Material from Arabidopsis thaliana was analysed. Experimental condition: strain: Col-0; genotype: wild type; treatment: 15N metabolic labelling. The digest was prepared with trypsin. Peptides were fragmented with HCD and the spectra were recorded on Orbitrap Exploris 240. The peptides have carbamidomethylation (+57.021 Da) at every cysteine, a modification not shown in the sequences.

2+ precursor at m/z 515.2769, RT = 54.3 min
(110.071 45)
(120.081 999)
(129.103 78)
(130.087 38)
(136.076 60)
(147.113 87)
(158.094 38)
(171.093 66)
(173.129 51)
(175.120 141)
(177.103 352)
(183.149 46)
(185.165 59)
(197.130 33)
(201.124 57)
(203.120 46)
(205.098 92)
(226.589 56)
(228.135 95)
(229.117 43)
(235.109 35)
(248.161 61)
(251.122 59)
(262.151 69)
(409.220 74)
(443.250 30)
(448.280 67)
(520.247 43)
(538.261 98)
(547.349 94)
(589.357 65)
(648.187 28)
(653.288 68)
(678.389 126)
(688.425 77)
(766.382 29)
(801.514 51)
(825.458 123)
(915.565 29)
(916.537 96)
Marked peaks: 120.081 = imm. F | 129.103 = y1-H2O | 130.087 = y1-NH3 | 147.113 = y1 | 173.129 = int. SL-CO | 177.103 = a2 | 201.124 = int. SL | 205.098 = b2 | 248.161 = y2 | 448.280 = y4 | 547.349 = y5 | 678.389 = y6 | 825.458 = y7
Candidates:
- GFFMVSLTK	0.99
Modifications: none | Molecular formula: C49H76N10O12S | Mass error: +2.7 ppm | Matched intensity: 58% | Backbone bonds with an ion: 6 of 8 | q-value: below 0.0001 | Observed mass: 1028.539 Da | Order not fixed by the main ion series: G1-F2, S6-L7